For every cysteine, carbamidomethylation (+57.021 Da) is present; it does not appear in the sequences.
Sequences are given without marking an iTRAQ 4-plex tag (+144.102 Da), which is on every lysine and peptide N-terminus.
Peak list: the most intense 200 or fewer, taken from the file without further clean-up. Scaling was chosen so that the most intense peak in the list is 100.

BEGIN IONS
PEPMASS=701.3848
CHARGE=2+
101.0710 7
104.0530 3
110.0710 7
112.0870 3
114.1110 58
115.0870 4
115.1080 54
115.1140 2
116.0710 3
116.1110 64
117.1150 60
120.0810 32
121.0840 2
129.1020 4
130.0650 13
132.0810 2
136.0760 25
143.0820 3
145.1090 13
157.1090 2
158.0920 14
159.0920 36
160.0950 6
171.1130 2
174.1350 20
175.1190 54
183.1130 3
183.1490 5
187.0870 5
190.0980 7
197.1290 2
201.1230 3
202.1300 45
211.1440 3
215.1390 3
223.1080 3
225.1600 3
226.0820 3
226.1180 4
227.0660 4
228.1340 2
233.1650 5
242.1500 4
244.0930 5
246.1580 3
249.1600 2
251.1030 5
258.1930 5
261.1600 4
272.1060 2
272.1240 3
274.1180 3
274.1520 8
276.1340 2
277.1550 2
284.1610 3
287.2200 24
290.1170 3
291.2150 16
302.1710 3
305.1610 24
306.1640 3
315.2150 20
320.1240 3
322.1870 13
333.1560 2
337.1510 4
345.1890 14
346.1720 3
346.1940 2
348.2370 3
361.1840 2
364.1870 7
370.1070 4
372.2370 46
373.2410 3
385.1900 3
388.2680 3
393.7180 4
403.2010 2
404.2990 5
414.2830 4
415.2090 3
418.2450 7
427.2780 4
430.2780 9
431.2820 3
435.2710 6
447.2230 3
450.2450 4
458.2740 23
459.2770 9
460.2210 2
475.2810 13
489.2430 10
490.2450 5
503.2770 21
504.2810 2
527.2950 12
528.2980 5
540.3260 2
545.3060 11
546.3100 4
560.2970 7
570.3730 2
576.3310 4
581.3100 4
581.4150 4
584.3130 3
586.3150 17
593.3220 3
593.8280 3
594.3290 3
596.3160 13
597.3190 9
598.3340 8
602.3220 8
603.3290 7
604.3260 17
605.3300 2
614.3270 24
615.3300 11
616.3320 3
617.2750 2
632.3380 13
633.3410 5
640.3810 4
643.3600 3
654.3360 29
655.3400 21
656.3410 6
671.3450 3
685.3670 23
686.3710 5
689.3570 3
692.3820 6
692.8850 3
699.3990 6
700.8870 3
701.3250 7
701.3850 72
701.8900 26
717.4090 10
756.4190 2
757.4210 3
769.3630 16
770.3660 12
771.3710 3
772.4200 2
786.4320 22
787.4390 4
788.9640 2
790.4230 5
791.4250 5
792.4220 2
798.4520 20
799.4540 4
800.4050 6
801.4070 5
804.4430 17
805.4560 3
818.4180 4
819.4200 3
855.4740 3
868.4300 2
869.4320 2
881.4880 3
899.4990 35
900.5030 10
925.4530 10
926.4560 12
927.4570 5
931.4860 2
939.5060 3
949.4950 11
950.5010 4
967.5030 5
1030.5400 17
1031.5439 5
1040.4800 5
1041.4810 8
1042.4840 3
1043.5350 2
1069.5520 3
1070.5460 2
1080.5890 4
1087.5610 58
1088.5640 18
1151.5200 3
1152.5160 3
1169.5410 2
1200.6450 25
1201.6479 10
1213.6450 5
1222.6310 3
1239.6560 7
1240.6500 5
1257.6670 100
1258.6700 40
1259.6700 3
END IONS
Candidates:
1) GLGMTLSYLFR [99%]
Theoretical neutral mass: 1400.7608 Da
Precursor error: -4.1 ppm
Bond coverage: 10 of 10
Order not fixed by the main ion series: none
Peak labels: {"701.3850": "precursor 2+", "116.1110": "reporter", "117.1150": "reporter", "114.1110": "reporter", "1087.5610": "y9", "115.1080": "reporter", "175.1190": "y1", "372.2370": "b3", "202.1300": "b1", "899.4990": "y7", "120.0810": "immonium F", "701.8900": "precursor 2+ iso1", "136.0760": "immonium Y", "1200.6450": "y10", "287.2200": "a2", "305.1610": "y2-NH3", "685.3670": "y5", "786.4320": "b7-H2O", "503.2770": "b4", "174.1350": "a1", "798.4520": "y6", "315.2150": "b2", "1088.5640": "y9 iso1", "804.4430": "b7", "1030.5400": "y8", "586.3150": "b5-H2O", "604.3260": "b5", "158.0920": "y1-NH3", "475.2810": "a4", "145.1090": "tag ion", "322.1870": "y2", "949.4950": "b8-H2O", "1201.6479": "y10 iso1", "717.4090": "b6", "900.5030": "y7 iso1", "598.3340": "y4", "418.2450": "y3-NH3", "364.1870": "int LSY", "435.2710": "y3", "699.3990": "b6-H2O", "692.3820": "precursor-H2O 2+", "1031.5439": "y8 iso1", "967.5030": "b8", "686.3710": "y5 iso1", "251.1030": "int SY", "233.1650": "int LF-CO", "261.1600": "int LF", "799.4540": "y6 iso1", "1080.5890": "b9", "787.4390": "b7-H2O iso1", "576.3310": "a5", "950.5010": "b8-H2O iso1", "581.3100": "y4-NH3", "373.2410": "b3 iso1", "112.0870": "immonium R-NH3", "1069.5520": "y9-H2O", "290.1170": "int GMT", "284.1610": "int TLS-H2O", "215.1390": "int TL", "223.1080": "int SY-CO", "201.1230": "int LS", "881.4880": "y7-H2O", "939.5060": "a8", "306.1640": "y2-NH3 iso1", "183.1130": "int LS-H2O", "692.8850": "precursor-H2O 2+ iso1", "104.0530": "immonium M", "302.1710": "int TLS", "171.1130": "int LG", "121.0840": "immonium F iso1", "249.1600": "int YL-CO", "197.1290": "int TL-H2O", "157.1090": "y1-H2O", "605.3300": "b5 iso1", "1070.5460": "y9-H2O iso1", "277.1550": "int YL", "115.1140": "reporter", "272.1060": "int GMT-H2O", "403.2010": "int LGMT", "504.2810": "b4 iso1"}

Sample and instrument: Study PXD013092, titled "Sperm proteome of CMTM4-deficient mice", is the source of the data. The sample is from Mus musculus. Recorded for this sample: material: sperm; itraq mix: Cmtm4 knockout and wild type. Protease for the digest: trypsin. Data were collected on Q Exactive.